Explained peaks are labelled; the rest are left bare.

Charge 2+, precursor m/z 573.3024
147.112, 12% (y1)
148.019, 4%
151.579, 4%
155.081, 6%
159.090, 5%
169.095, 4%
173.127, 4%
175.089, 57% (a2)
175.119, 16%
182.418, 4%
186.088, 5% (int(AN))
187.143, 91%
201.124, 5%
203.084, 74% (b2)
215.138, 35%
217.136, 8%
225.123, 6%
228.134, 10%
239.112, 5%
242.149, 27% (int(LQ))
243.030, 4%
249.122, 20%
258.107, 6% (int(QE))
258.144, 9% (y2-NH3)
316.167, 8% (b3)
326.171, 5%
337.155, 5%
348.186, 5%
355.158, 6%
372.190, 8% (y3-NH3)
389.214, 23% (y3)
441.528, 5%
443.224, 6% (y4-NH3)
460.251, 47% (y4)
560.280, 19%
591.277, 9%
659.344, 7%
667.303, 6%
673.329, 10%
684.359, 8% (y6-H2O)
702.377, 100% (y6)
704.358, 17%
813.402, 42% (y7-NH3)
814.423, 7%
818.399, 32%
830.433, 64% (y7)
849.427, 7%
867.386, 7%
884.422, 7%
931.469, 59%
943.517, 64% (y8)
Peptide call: AMLQEIANQK (near certain)
PTMs: none | Molecular formula: C48H84N14O16S | Precursor error: -0.7 ppm | Bonds covered: 6 of 9 | Taxon: Homo sapiens | Residues the ladder does not order: A1-M2, E5-I6, N8-Q9

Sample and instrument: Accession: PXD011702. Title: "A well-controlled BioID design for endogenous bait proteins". The sample comes from Homo sapiens. The proteins underwent trypsin digestion. MS used: Q Exactive. Fragment m/z values are singly charged equivalents where a charge could be assigned, and as recorded otherwise.